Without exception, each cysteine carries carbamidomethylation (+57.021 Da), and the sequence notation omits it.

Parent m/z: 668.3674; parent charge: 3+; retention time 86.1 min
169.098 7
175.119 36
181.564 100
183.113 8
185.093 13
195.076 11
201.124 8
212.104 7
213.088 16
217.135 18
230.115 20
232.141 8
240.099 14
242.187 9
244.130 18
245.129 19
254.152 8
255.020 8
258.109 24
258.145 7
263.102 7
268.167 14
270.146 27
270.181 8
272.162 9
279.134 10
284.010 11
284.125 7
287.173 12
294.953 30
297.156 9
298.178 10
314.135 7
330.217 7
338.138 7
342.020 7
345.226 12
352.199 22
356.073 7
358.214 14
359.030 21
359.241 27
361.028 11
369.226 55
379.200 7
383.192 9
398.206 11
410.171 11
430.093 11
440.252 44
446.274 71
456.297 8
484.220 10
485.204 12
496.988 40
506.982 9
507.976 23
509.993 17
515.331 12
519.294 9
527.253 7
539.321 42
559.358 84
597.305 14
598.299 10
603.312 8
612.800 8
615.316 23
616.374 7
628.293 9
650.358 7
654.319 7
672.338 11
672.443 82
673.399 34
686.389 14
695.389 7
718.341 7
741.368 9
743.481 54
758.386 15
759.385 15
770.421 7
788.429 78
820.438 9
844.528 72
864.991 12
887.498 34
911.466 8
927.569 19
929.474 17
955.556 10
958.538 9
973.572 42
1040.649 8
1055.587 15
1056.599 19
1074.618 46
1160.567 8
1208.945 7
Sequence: QEPFIGSK(+42.01)TETALLSLAR
Probability: 0.99
Calculated mass: 2002.0735 Da
Precursor mass error: +3.4 ppm
Matched intensity: 39%
Protein: Calcium-transporting ATPase 2 (PMC1, P38929)
Protein positions: 566-583
Protein's organism: Saccharomyces cerevisiae
Precursor neutral mass: 2002.080 Da
Stretches of unproven order: Q1-E2, P3-I5, S7-K8, L16-A17
Peak assignments:
- 175.119: y1+
- 359.241: y3+
- 446.274: y4+
- 559.358: y5+
- 672.443: y6+
- 743.481: y7+
- 844.528: y8+
- 973.572: y9+
- 1074.618: y10+
- 258.109: b2+
- 615.316: b5+
- 672.338: b6+
- 929.474: b8+
- 955.556: y9-H2O+
- 1056.599: y10-H2O+
- 864.991: y16-NH3++
- 240.099: b2-H2O+
- 338.138: b3-NH3+
- 484.220: b4-H2O+
- 485.204: b4-NH3+
- 597.305: b5-H2O+
- 911.466: b8-H2O+
- 230.115: a2+
- 254.152: int(SLA-H2O)
- 258.145: int(IGS)
- 272.162: int(SLA)
- 358.214: int(PFI)

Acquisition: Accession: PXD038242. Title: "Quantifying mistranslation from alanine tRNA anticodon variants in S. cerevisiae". Species sampled: Saccharomyces cerevisiae. Recorded for this sample: material: cells; medium: medium lacking leucine and uracil. The peptides result from digestion with trypsin. For these measurements the instrument was Orbitrap Eclipse and fragmentation was done by HCD.